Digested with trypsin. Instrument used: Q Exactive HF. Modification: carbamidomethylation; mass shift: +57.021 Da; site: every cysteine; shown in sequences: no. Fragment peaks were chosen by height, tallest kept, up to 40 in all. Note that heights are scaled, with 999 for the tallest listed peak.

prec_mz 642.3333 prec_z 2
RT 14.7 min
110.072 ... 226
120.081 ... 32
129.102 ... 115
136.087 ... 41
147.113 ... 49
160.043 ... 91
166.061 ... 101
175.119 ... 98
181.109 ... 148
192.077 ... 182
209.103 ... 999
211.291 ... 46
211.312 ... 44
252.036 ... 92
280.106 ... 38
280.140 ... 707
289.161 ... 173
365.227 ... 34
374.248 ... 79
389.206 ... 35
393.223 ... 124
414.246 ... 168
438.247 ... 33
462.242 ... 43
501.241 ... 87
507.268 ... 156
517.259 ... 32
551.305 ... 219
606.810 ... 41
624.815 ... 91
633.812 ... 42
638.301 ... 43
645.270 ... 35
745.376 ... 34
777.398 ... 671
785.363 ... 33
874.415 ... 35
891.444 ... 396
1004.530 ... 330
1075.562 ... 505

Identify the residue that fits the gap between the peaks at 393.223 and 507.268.
Subtraction gives 114.045, which matches the residue mass of asparagine (N) (114.043).

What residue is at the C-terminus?
Arginine, symbol R.

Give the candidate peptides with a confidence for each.
AHALNPEHPAAR, firm, 99%

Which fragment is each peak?
175.119: y_1, 414.246: y_4, 551.305: y_5, 777.398: y_7, 389.206: y_7++, 891.444: y_8, 1004.530: y_9, 1075.562: y_10, 606.810: y_11++, 209.103: b_2, 280.140: b_3, 393.223: b_4, 507.268: b_5, 874.415: y_8-NH3, 181.109: a_2, 365.227: a_4, 633.812: p-NH3++, 110.072: immonium H

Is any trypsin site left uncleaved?
Count: 0.

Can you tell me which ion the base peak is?
Assignment for m/z 209.103: b_2, i.e. the first 2 residues (AH), charge 1+.

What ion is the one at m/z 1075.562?
The peak at m/z 1075.562 is assigned to y_10, which represents the last 10 residues (ALNPEHPAAR), charge 1+.

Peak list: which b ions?
b2, b3, b4 and b5.